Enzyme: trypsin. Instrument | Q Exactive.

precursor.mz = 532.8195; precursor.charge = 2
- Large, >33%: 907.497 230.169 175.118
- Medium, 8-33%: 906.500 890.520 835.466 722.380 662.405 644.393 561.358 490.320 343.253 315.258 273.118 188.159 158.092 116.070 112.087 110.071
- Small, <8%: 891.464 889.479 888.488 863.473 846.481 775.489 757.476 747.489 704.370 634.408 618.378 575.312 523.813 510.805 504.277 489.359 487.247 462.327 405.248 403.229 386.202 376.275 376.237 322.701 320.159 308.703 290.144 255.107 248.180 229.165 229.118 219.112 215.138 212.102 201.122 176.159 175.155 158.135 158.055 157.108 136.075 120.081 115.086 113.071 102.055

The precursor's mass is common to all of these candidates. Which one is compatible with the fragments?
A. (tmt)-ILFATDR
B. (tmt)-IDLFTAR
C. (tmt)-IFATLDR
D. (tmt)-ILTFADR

Answer: C

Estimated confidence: 0.99
Assigned peaks: 112.09 R-NH3 immonium, 120.08 F immonium, 157.11 y1-H2O, 158.09 y1-NH3, 175.12 y1, 201.12 int LD-CO, 215.14 int TL, 219.11 int FA, 229.12 int LD, 230.17 whole tag, 273.12 y2-NH3, 290.14 y2, 315.26 a1, 320.16 int FAT, 343.25 b1, 386.20 y3-NH3, 403.23 y3, 462.33 a2, 487.25 y4-NH3, 490.32 b2, 504.28 y4, 523.81 precursor-H2O^2, 561.36 b3, 575.31 y5, 634.41 a4, 644.39 b4-H2O, 662.41 b4, 704.37 y6-H2O, 722.38 y6, 747.49 a5, 757.48 b5-H2O, 775.49 b5, 890.52 b6